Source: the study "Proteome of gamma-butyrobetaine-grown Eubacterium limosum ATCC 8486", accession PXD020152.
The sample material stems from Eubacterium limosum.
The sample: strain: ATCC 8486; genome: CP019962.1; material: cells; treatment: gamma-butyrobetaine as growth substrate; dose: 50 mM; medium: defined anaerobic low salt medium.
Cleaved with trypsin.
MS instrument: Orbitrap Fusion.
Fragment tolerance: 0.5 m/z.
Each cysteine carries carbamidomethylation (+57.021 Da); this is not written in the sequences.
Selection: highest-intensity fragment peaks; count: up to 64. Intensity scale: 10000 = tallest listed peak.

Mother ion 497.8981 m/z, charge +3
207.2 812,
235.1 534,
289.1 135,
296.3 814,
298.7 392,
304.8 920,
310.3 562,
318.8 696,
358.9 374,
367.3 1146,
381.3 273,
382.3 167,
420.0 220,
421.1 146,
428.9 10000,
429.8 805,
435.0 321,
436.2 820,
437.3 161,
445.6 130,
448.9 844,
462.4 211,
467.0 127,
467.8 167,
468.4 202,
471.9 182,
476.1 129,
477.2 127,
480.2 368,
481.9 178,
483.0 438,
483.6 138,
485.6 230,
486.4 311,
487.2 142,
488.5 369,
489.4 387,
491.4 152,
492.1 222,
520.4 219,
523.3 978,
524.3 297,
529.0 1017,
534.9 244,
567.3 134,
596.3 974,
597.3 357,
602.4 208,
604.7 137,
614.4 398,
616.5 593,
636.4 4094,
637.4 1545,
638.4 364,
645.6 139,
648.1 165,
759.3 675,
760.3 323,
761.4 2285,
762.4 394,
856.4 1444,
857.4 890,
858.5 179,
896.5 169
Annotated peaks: {"436.2": "y3", "596.3": "y4", "298.7": "y4^2", "759.3": "y5", "856.4": "y6", "428.9": "y6^2", "523.3": "b5", "636.4": "b6", "318.8": "b6^2", "367.3": "b7^2", "448.9": "b8^2", "529.0": "b9^2", "602.4": "b10^2", "235.1": "b2-H2O", "437.3": "y3 M+1", "524.3": "b5 M+1", "597.3": "y4 M+1", "637.4": "b6 M+1", "760.3": "y5 M+1", "857.4": "y6 M+1"}
Proposed peptide: DHGVNIPYCFNR
Confidence in the match: confident
Not ruled out: nothing close
Formula: C65H94N20O19S; Precursor error: -0.0 ppm; Matched intensity: 64%; From protein: Orotate phosphoribosyltransferase (pyrE, A0AAC9QVD9); Protein positions: 87-98; Protein's organism: Eubacterium limosum; Observed mass: 1490.672 Da; Order not fixed by the main ion series: D1-N5, N11-R12